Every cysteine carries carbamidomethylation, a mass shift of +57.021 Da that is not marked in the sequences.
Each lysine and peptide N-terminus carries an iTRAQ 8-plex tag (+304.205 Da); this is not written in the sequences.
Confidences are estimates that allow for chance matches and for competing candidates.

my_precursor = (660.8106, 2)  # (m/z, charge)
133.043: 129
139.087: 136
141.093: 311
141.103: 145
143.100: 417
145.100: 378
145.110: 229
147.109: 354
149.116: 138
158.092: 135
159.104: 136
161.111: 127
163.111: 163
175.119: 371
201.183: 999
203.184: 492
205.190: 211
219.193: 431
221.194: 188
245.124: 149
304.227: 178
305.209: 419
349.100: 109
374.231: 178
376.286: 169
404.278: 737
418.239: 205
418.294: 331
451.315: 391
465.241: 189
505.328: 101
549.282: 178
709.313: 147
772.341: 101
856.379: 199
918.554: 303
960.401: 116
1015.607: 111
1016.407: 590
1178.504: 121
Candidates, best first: {"CFCMGVSR": "99%"}
Modified residues: only the fixed ones
Calculated mass: 1319.6091 Da
Mass error: -1.9 ppm
Intensity explained: 18%
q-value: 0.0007
Observed mass: 1319.607 Da
Residues the ladder does not order: V6-S7
Peak identities: C(cam) immonium 133.043, y1-NH3 158.092, y1 175.119, y2-NH3 245.124, y4 418.239, b1 465.241, y5 549.282, y6 709.313, b3 772.341, y7 856.379, b5 960.401

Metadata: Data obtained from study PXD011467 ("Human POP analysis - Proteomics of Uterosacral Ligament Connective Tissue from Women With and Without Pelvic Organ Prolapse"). The material is from Homo sapiens. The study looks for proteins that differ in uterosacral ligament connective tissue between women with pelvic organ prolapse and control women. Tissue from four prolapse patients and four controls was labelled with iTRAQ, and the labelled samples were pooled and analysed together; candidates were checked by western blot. Conditions of this sample: material: uterosacral ligament connective tissue. Proteolysis: trypsin. Analysis was carried out on Q Exactive.